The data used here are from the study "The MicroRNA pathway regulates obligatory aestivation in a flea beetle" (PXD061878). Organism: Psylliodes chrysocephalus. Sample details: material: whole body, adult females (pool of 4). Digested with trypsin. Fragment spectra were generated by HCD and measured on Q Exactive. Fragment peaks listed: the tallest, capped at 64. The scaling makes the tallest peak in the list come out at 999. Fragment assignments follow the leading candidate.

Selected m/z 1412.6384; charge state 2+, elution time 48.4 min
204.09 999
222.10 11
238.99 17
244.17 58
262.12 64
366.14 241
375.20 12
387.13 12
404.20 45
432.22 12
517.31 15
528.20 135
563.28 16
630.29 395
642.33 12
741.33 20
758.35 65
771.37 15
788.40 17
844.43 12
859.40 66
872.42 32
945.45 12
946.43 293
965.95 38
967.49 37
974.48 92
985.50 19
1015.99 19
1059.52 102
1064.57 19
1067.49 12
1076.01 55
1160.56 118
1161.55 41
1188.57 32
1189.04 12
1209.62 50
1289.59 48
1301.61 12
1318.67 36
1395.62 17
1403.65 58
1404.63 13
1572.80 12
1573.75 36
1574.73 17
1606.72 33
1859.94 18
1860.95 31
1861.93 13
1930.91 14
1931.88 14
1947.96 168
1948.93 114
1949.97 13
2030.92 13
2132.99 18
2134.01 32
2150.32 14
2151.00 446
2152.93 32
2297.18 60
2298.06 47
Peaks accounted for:
HexNAc	204.09
y2	244.17
b2	262.12
HexHexNAc	366.14
b3	375.20
y3	404.20
b4	432.22
Hex2HexNAc	528.20
y5	630.29
b6-NH3	642.33
y6-NH3	741.33
y6	758.35
b7-NH3	771.37
b7	788.40
y7	859.40
b8-NH3	872.42
y8	946.43
Y0 2+	974.48
b9-NH3	985.50
y9	1059.52
Y1 2+	1076.01
y10	1160.56
y11	1289.59
b12	1318.67
y12	1403.65
y14	1573.75
Y0	1947.96
Sequences that fit:
* FNLGLNETISTQPEC(cam)PK plus an N-glycan near 876 Da; its composition is open: 0.90